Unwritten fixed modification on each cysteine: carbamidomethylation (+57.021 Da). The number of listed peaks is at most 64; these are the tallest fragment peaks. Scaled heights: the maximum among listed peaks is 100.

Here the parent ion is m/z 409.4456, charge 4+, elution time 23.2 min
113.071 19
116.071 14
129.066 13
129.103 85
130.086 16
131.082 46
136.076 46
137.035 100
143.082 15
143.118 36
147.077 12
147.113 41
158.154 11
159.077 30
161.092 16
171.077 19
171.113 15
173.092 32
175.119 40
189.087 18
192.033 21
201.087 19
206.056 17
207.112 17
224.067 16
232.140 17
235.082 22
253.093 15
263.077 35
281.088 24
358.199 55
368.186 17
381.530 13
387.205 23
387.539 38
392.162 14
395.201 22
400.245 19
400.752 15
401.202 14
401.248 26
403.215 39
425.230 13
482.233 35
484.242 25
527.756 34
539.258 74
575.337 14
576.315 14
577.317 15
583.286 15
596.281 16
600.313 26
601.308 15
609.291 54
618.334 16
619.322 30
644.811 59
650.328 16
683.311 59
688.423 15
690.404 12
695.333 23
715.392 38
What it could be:
1) ASSTAYSHDPSKPMR, 0.99
Formula: C68H107N21O24S | Calculated monoisotopic mass: 1633.7519 Da | Precursor error: +0.9 ppm | Intensity explained: 30% | Protein match: Dolichyl-diphosphooligosaccharide--protein glycosyltransferase 48 kDa subunit (WBGene00112368, A0A2A6D3I9) | Position in protein: 895-909 | Taxon: Pristionchus pacificus | Stretches of unproven order: A1-S2, H8-D9, S11-K12, P13-M14
Fragment ions: y11^2+ = 644.81, y6^2+ = 358.20, y10^2+ = 609.29, a2 = 131.08, Y immonium = 136.08, y1 = 175.12, y3 = 403.22, y6 = 715.39, y9^2+ = 527.76, b2 = 159.08, y8^2+ = 484.24, y12^2+ = 695.33, y5 = 618.33, y5-NH3 = 601.31

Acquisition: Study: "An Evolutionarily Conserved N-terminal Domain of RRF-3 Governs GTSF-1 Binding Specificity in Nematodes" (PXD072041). Species listed for the study: Caenorhabditis briggsae and Pristionchus pacificus. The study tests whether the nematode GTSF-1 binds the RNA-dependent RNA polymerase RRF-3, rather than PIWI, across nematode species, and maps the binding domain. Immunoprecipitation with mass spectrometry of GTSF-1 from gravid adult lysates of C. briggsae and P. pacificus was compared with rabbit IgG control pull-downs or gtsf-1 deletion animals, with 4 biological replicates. Recorded for this sample: material: whole animals (gravid adults); genotype: wild type; treatment: IgG control (rabbit IgG); time: adult; extract: immunoprecipitation. The digestion used trypsin. Acquisition details: instrument Q Exactive Plus, fragmentation HCD.